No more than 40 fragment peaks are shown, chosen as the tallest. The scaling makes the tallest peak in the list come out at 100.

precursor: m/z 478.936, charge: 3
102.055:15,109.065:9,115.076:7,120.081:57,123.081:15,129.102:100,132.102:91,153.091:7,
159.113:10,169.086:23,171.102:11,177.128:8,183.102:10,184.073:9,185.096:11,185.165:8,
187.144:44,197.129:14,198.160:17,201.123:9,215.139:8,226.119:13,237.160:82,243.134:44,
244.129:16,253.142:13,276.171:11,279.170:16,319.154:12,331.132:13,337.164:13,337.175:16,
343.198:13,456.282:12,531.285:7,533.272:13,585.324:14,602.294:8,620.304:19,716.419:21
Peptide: FKDAASVDKVLEL (confidence 99%)
Modified residues: none
Matched intensity: 37%
Bonds covered: 6 of 12
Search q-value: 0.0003
Protein: Heterogeneous nuclear ribonucleoprotein D-like (Hnrnpdl, Q9Z130)
Protein positions: 77-89
Organism: Mus musculus
Neutral mass: 1433.786 Da
Labelled peaks: 132.102: y1; 120.081: immonium F; 243.134: y2-H2O; 716.419: y6; 620.304: b6; 102.055: immonium E; 343.198: int. VDK; 533.272: b5; 456.282: int. DKVL; 276.171: b2; 602.294: b6-H2O; 531.285: b10++

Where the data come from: Taxonomy: Mus musculus. Recorded for this sample: material: brain; strain: C57BL/KS; genotype: Lepr db/+; health: lean control; time: age 15 weeks. Protease: none. Frag. method: HCD.